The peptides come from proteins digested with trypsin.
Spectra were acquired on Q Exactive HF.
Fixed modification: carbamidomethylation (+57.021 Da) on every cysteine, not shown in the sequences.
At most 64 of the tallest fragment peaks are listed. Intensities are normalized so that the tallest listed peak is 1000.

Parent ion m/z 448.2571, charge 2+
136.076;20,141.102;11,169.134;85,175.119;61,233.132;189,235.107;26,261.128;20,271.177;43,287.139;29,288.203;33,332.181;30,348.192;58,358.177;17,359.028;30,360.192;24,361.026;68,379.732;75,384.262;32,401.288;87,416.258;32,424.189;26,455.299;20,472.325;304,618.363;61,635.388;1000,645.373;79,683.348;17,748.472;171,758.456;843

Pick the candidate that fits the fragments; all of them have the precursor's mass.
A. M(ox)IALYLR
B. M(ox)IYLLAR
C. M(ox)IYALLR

Candidate C.

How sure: near certain
Assignments: y1+ (175.119) | y2+ (288.203) | y3+ (401.288) | y4+ (472.325) | y5+ (635.388) | y6+ (748.472) | b2+ (261.128) | b3+ (424.189) | y2-NH3+ (271.177) | y3-NH3+ (384.262) | y4-NH3+ (455.299) | y5-NH3+ (618.363) | b3-CH4SO+ (360.192) | a2+ (233.132) | p-CH4SO++ (416.258) | internal-YA (235.107) | internal-IYA (348.192) | Y immonium (136.076)